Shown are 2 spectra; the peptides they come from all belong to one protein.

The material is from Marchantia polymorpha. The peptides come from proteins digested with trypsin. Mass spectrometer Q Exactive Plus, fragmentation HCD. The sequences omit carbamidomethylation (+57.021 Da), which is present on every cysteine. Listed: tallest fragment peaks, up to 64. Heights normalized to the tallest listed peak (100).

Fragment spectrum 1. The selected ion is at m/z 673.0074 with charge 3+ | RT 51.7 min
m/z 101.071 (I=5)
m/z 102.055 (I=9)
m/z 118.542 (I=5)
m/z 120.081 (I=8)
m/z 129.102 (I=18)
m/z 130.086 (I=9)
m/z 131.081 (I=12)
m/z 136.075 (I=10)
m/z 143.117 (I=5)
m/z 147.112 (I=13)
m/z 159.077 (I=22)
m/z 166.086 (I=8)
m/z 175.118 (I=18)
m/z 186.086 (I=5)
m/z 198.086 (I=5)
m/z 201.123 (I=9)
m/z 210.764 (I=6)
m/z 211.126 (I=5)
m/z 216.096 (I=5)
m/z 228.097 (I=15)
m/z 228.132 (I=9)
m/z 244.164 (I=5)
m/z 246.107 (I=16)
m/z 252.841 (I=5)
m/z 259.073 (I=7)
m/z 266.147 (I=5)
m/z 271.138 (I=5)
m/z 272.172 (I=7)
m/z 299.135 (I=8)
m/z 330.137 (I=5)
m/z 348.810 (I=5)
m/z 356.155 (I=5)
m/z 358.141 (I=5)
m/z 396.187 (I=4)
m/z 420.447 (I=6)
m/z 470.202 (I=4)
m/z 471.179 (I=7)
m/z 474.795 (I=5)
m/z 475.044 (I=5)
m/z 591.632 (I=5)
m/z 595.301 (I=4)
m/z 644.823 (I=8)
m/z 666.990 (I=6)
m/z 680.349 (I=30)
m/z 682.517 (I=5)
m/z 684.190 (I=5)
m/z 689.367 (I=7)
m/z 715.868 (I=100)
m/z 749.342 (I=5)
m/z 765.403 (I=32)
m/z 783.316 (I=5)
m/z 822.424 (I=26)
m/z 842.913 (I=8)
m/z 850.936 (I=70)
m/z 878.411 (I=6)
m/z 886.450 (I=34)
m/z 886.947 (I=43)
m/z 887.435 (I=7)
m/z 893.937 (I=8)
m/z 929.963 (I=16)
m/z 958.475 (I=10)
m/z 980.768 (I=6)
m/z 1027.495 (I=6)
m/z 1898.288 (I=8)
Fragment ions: 175.118 y1 +R; 689.367 y5; 595.301 y10++; 644.823 y11++ +V; 680.349 y12++ +A; 715.868 y13++ +A; 765.403 y14++ +V; 822.424 y15++ +N; 850.936 y16++ +G; 886.450 y17++ +A; 929.963 y18++ +S; 958.475 y19++ +G; 159.077 b2 +TG; 246.107 b3 +S; 228.097 b3-H2O; 299.135 b4-H2O; 356.155 b5-H2O; 470.202 b6-H2O; 471.179 b6-NH3; 131.081 a2; 186.086 internal AN; 198.086 internal GSA-H2O; 201.123 internal VT; 216.096 internal GSA; 271.138 internal GNV; 330.137 internal SAGN; 101.071 Q immonium; 102.055 E immonium; 886.947 y17++ isotope
Candidate sequences: {"TGSAGNVAAVTANVDQETRR": "99%"}

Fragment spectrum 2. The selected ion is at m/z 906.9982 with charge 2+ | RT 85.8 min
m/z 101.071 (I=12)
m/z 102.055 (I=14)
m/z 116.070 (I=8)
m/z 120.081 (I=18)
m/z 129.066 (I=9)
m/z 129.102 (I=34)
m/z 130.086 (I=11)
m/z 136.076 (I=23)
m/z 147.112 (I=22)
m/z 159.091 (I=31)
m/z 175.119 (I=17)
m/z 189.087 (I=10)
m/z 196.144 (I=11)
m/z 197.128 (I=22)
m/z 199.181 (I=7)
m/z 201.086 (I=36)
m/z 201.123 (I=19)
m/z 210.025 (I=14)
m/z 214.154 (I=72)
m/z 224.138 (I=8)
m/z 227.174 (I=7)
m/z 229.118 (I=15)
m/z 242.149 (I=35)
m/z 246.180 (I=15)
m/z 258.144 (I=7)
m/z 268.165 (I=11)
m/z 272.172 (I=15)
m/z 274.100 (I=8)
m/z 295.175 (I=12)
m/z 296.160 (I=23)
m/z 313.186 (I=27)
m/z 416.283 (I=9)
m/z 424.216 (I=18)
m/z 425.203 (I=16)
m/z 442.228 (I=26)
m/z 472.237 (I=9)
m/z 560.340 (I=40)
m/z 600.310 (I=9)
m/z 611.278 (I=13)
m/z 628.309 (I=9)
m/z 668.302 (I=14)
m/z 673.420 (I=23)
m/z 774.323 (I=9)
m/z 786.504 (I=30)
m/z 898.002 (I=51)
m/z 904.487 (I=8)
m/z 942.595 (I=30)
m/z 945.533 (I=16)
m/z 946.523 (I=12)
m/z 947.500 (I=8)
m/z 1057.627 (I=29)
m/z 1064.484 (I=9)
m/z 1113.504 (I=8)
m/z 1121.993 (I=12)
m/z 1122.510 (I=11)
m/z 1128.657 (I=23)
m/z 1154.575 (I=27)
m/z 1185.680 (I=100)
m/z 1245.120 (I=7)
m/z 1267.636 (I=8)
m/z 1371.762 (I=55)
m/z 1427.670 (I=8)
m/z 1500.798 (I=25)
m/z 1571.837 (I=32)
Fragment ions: 147.112 y1 +K; 246.180 y2 +V; 416.283 y4 +AV; 560.340 y6 +GS; 673.420 y7 +I; 786.504 y8 +I; 942.595 y10 +GV; 1057.627 y11 +D; 1128.657 y12 +A; 1185.680 y13 +G; 1371.762 y14 +W; 1500.798 y15 +E; 1571.837 y16 +A; 242.149 b2 +QI; 313.186 b3 +A; 442.228 b4 +E; 628.309 b5 +W; 129.102 y1-H2O; 130.086 y1-NH3; 224.138 b2-H2O; 295.175 b3-H2O; 296.160 b3-NH3; 424.216 b4-H2O; 425.203 b4-NH3; 611.278 b5-NH3; 668.302 b6-NH3; 101.071 a1; 214.154 a2; 600.310 a5; 129.066 internal GA; 199.181 internal II-CO; 201.086 internal AE; 227.174 internal II; 258.144 internal IGS; 102.055 E immonium; 159.091 W immonium
Candidate sequences: {"QIAEWGADGVIIGSAVVK": "99%"}

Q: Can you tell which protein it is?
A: Uncharacterized protein (AXG93_2584s1590, A0A176VJG6).

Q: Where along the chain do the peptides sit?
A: TGSAGNVAAVTANVDQETRR (74-93), QIAEWGADGVIIGSAVVK (311-328).

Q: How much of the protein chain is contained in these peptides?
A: The coverage comes to 38 of 359 residues, or 11%.